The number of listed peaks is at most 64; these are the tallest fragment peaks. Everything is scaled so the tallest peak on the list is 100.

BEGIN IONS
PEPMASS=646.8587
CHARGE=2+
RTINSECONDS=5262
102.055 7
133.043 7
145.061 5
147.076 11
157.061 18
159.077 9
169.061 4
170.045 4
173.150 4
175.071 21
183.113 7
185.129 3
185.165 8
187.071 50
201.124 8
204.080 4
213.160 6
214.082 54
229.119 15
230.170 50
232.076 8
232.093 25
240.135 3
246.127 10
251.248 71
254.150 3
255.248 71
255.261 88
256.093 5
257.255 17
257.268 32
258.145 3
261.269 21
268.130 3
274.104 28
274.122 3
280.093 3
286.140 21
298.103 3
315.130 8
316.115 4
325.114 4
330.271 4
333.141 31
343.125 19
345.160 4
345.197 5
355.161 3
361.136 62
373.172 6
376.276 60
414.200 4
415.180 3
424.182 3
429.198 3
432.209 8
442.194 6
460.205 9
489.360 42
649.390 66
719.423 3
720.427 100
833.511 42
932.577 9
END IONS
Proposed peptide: SSGEVIAC(cam)LK(tmt), 99%
PTMs: carbamidomethylation on C8 and a TMT 6/10/11-plex tag on K10
Molecular formula: C52[13C]4H98N13[15N]O18S
Calculated monoisotopic mass: 1291.7009 Da
Error: +1.5 ppm
Organism: Cyprinodon variegatus
Precursor neutral mass: 1291.703 Da
Residues the ladder does not order: none
Identified fragments:
720.427 y4+
649.390 y3+
361.136 b4+
376.276 y1+
214.082 b3-H2O+
187.071 GE internal
230.170 cleaved tag
489.360 y2+
833.511 y5+
333.141 a4+
274.104 SGE internal
232.093 b3+
175.071 b2+
286.140 GEV internal
343.125 b4-H2O+
157.061 b2-H2O+
229.119 EV internal
147.076 a2+
246.127 C(cam)L-CO internal
460.205 b5+
932.577 y6+
159.077 GE-CO internal
432.209 a5+
185.165 VI-CO internal
201.124 EV-CO internal
232.076 AC(cam) internal
102.055 imm E
133.043 imm C(cam)
442.194 b5-H2O+
213.160 VI internal
373.172 SGEV internal
145.061 SG internal
256.093 SGE-H2O internal
345.160 IAC(cam) internal
169.061 GE-H2O internal
204.080 AC(cam)-CO internal
274.122 C(cam)L internal
185.129 IA internal
268.130 GEV-H2O internal

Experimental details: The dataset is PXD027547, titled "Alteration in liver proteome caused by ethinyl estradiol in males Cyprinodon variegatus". Organism(s): Cyprinodon variegatus. Experimental condition: run type: fraction series; material: liver; sex: male; TMT mix: 5 ethinyl estradiol 100 ng/L pools and 5 solvent control (DMSO) pools; time: 7 days exposure. Proteins were digested with trypsin. Measurements were performed with LTQ Orbitrap Elite as the instrument.